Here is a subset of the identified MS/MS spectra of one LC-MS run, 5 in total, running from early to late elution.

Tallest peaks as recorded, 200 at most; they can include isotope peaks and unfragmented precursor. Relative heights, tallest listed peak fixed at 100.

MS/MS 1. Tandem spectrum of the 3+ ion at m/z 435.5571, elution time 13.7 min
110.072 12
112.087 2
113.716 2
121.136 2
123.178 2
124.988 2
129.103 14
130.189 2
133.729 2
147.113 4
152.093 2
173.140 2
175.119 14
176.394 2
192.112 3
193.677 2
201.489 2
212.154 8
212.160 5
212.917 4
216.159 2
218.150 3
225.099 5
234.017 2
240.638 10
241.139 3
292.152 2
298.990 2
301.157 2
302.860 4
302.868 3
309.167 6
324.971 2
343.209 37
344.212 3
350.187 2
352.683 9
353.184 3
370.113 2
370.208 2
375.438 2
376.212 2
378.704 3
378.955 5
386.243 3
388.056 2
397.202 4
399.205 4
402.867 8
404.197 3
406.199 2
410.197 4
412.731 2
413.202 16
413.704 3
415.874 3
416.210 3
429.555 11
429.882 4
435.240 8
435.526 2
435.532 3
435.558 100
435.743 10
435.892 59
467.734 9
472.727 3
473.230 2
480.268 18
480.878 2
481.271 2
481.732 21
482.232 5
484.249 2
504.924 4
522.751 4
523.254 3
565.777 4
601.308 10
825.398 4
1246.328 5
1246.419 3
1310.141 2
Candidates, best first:
* RGSGKDSHHPAR: 99%
Precursor error: +0.1 ppm
Matched intensity: 67%
Organism: Homo sapiens
Explained peaks: 175.119 [y1], 343.209 [y3], 480.268 [y4], 240.638 [y4^2], 309.167 [y5^2], 352.683 [y6^2], 410.197 [y7^2], 601.308 [b6], 825.398 [b8], 413.202 [b8^2], 481.732 [b9^2], 565.777 [b11^2], 292.152 [b6-18^2], 404.197 [b8-18^2], 472.727 [b9-18^2], 429.555 [parent-18^3], 429.882 [parent-17^3], 435.558 [parent^3], 225.099 [SH internal], 110.072 [immonium H], 112.087 [immonium R-17], 241.139 [y4^2 13C], 344.212 [y3 13C], 353.184 [y6^2 13C], 413.704 [b8^2 13C], 435.892 [parent^3 13C], 473.230 [b9-18^2 13C], 481.271 [y4 13C], 482.232 [b9^2 13C]

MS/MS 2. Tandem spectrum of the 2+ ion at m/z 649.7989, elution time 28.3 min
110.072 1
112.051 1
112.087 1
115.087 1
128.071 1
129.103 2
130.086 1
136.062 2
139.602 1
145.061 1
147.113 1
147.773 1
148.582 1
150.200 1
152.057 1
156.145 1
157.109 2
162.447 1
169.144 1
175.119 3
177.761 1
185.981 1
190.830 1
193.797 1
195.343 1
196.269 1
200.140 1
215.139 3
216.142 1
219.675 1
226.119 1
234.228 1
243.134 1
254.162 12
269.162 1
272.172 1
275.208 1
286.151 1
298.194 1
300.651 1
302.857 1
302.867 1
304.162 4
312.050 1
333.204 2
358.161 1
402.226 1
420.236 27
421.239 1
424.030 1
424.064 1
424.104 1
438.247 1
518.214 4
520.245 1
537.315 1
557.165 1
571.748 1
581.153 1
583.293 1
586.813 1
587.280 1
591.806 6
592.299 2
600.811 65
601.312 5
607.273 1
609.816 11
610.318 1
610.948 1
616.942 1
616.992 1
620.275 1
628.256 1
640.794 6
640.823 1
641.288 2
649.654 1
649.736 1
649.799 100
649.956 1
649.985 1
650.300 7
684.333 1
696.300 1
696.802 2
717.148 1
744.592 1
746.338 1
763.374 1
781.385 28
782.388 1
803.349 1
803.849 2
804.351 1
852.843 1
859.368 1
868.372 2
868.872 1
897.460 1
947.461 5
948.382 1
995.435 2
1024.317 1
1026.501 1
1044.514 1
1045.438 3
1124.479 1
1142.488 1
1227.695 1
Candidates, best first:
* RPPS[Phospho]PPGPEER: 99%
Precursor error: +1.3 ppm
Matched intensity: 80%
Organism: Homo sapiens
Explained peaks: 175.119 [y1], 304.162 [y2], 587.280 [y5], 684.333 [y6], 781.385 [y7], 948.382 [y8], 1045.438 [y9], 1142.488 [y10], 571.748 [y10^2], 254.162 [b2], 518.214 [b4], 995.435 [b9], 1124.479 [b10], 157.109 [y1-18], 286.151 [y2-18], 763.374 [y7-18], 947.461 [y9-98], 1044.514 [y10-98], 333.204 [b3-18], 420.236 [b4-98], 897.460 [b9-98], 1026.501 [b10-98], 600.811 [parent-98^2], 640.794 [parent-18^2], 641.288 [parent-17^2], 649.799 [parent^2], 607.273 [PPGPEE internal], 112.087 [immonium R-17], 421.239 [b4-98 13C], 601.312 [parent-98^2 13C], 650.300 [parent^2 13C], 782.388 [y7 13C]

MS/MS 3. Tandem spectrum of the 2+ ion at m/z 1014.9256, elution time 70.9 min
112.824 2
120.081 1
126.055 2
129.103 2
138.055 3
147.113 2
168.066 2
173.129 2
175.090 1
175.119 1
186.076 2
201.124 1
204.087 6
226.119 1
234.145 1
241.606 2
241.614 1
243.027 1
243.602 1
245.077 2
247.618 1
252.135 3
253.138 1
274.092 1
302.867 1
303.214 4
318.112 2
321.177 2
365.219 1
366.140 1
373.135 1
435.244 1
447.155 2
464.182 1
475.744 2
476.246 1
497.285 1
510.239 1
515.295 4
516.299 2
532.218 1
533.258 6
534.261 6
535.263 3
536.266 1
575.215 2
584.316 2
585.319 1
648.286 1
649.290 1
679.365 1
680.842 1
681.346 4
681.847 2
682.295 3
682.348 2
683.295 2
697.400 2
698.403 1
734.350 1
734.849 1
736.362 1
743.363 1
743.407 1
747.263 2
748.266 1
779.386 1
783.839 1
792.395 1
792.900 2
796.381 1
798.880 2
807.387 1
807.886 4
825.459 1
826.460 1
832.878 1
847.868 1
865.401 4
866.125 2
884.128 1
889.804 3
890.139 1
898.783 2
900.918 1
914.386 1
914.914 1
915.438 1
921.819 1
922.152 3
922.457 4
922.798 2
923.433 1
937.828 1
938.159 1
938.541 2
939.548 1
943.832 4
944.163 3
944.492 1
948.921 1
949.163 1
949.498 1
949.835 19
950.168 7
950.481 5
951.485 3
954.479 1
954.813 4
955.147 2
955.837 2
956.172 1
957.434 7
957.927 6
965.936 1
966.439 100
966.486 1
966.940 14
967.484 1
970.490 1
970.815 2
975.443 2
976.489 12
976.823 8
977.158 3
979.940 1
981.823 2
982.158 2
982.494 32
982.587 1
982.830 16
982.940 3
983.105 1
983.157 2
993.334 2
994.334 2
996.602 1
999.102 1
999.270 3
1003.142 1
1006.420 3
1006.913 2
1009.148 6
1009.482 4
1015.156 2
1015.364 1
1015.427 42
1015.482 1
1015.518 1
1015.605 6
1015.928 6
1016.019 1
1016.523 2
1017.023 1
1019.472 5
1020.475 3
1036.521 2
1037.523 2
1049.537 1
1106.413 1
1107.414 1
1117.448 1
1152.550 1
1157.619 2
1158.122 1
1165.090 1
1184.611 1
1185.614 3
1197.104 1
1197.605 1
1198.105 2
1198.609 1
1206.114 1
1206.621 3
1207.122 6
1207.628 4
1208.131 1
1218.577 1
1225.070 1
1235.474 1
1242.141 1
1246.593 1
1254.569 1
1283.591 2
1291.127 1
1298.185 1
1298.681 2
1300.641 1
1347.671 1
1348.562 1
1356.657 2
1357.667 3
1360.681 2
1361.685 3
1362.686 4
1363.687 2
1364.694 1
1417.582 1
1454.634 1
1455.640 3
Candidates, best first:
* MADEQGDMDLQIS[Phospho]PDRK: 90%
Precursor error: +1.8 ppm
Matched intensity: 10%
Organism: Homo sapiens
Explained peaks: 147.113 [y1], 303.214 [y2], 515.295 [y4], 682.295 [y5], 923.433 [y7], 1036.521 [y8], 1454.634 [y12], 318.112 [b3], 447.155 [b4], 575.215 [b5], 747.263 [b7], 993.334 [b9], 1106.413 [b10], 129.103 [y1-18], 497.285 [y4-18], 584.316 [y5-98], 697.400 [y6-98], 825.459 [y7-98], 938.541 [y8-98], 1184.611 [y10-98], 1356.657 [y12-98], 807.387 [y14-98^2], 175.090 [a2], 965.936 [parent-98^2], 1006.420 [parent-17^2], 516.299 [y4 13C], 585.319 [y5-98 13C], 683.295 [y5 13C], 698.403 [y6-98 13C], 748.266 [b7 13C], 939.548 [y8-98 13C], 994.334 [b9 13C], 1006.913 [parent-17^2 13C], 1037.523 [y8 13C], 1107.414 [b10 13C]

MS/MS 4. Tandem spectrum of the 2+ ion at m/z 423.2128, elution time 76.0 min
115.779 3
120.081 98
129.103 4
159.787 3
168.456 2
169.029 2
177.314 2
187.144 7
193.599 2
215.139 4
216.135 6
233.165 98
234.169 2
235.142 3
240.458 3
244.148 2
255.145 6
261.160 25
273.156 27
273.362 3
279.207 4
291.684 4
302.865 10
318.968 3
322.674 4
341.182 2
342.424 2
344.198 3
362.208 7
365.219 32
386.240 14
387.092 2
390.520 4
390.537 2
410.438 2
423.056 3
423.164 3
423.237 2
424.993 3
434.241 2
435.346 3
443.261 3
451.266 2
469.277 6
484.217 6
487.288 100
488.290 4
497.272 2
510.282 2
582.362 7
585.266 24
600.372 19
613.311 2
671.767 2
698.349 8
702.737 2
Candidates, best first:
* FLTLGS[Phospho]K: 99%
Precursor error: +1.7 ppm
Matched intensity: 76%
Explained peaks: 484.217 [y4], 585.266 [y5], 698.349 [y6], 261.160 [b2], 362.208 [b3], 129.103 [y1-18], 216.135 [y2-98], 273.156 [y3-98], 386.240 [y4-98], 487.288 [y5-98], 244.148 [y5-98^2], 600.372 [y6-98], 344.198 [b3-18], 233.165 [a2], 187.144 [LT-28 internal], 215.139 [LT internal], 120.081 [immonium F], 234.169 [a2 13C], 488.290 [y5-98 13C]

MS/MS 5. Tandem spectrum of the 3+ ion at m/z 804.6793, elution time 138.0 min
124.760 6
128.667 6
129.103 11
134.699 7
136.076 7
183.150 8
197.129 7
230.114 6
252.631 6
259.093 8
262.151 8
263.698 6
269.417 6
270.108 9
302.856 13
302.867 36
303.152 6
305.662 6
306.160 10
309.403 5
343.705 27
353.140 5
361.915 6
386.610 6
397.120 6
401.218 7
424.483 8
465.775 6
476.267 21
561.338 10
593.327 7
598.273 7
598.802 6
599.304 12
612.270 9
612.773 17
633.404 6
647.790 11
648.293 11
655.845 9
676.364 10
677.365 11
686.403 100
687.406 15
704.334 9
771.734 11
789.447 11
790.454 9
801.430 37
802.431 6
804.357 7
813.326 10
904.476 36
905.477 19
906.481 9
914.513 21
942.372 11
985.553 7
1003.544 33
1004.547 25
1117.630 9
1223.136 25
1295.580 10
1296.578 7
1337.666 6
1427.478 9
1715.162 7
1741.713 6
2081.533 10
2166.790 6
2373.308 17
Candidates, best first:
* GEDAEES[Phospho]LEEEEALDPLGIMR: 90%
Precursor error: +3.0 ppm
Matched intensity: 32%
Organism: Homo sapiens
Explained peaks: 306.160 [y2], 476.267 [y4], 686.403 [y6], 343.705 [y6^2], 801.430 [y7], 401.218 [y7^2], 914.513 [y8], 985.553 [y9], 1427.478 [b12], 813.326 [b8-98], 942.372 [b9-98], 687.406 [y6 13C], 802.431 [y7 13C]

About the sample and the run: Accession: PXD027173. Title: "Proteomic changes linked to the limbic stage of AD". The material is from Homo sapiens. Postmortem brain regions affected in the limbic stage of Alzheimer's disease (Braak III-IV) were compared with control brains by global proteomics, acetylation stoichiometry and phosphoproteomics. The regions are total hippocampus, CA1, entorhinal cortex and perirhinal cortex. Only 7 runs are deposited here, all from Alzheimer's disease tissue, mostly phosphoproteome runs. Sample conditions: material: brain tissue, entorhinal cortex; clinical group: Alzheimer's disease (Braak stage III-IV); extract: Fe(III)-IMAC phosphopeptide enrichment. Proteins were cut into peptides with trypsin. Acquired on Q Exactive HF with HCD.